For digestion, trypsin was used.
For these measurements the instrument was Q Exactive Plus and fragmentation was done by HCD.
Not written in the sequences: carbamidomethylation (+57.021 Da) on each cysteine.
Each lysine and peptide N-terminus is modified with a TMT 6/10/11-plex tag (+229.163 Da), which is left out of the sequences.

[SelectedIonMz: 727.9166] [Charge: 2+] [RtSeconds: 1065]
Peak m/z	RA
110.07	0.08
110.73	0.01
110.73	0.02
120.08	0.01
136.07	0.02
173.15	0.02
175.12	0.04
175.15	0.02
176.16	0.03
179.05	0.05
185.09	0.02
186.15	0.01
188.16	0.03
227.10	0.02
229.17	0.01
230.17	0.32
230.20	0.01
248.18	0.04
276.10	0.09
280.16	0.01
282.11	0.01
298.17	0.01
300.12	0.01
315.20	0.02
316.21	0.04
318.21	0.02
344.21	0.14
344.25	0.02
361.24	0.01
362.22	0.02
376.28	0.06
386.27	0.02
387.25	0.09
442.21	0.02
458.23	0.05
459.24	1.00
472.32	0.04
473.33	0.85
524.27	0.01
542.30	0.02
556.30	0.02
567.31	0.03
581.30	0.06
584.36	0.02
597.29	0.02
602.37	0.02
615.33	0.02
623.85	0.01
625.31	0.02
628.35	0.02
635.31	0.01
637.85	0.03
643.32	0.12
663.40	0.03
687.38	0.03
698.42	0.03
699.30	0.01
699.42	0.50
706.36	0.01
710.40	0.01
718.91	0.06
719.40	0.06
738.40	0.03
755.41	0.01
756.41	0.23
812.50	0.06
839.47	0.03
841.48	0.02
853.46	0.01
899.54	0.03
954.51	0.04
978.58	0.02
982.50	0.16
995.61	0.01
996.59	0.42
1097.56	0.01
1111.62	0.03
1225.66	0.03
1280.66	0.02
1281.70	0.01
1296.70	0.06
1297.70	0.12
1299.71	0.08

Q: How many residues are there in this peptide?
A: 9 amino acid residues.

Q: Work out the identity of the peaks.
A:
y1	376.28
y2	473.33
y3	602.37
y4	699.42
y5	812.50
y6	899.54
y7	996.59
y8	1111.62
b1	344.21
b2	459.24
b3	556.30
b4	643.32
b5	756.41
b6	853.46
b7	982.50
y3-18	584.36
y7-18	978.58
b2-17	442.21
b4-18	625.31
b5-18	738.40
a4	615.33
a7	954.51
precursor-18^2	718.91
precursor-17^2	719.40
int(PS)	185.09
int(PE)	227.10
int(PSL-18)	280.16
int(DPS-18)	282.11
int(PSL)	298.17
int(DPS)	300.12
int(PSLPE)	524.27
whole tag	230.17

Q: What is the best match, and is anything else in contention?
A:
1. NDPSLPEPK (high, 99%)